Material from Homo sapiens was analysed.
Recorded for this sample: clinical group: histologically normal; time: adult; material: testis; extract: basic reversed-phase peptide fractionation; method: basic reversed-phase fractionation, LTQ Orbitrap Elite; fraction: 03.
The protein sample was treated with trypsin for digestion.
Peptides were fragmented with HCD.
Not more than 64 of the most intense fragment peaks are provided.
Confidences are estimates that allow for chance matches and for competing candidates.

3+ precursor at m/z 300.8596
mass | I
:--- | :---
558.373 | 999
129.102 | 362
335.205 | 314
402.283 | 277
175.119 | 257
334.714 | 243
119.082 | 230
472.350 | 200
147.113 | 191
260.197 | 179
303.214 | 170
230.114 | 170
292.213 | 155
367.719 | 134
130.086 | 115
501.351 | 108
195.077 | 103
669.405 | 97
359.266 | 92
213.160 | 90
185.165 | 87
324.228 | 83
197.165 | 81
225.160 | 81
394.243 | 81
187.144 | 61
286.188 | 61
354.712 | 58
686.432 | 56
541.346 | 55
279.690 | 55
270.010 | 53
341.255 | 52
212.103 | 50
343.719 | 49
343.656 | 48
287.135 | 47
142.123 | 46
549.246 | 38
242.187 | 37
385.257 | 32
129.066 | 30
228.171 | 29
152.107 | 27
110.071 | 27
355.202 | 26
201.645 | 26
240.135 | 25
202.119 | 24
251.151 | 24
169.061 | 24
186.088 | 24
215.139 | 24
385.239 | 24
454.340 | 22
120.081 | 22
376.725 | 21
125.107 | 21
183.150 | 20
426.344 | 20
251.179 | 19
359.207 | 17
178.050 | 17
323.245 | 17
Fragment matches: y1 = 175.119; y2 = 303.214; y3 = 402.283; y3^2 = 201.645; y4 = 501.351; y4^2 = 251.179; y5 = 558.373; y5^2 = 279.690; y6 = 686.432; y6^2 = 343.719; y7^2 = 394.243; b2 = 215.139; y2-NH3 = 286.188; y3-NH3 = 385.257; y5-NH3 = 541.346; y6-NH3 = 669.405; y6-NH3^2 = 335.205; y7-H2O^2 = 385.239; a2 = 187.144; int(QG) = 186.088; int(TQ-CO) = 202.119; int(TQ-H2O) = 212.103; int(VK) = 228.171; int(TQ) = 230.114; int(TQG) = 287.135
ID: LTQGVVKR
Certainty: secure, 99%
Calculated monoisotopic mass: 899.5553 Da; Precursor mass error: +1.9 ppm; Intensity explained: 50%; Organism: Homo sapiens; Neutral mass: 899.557 Da; Stretches of unproven order: none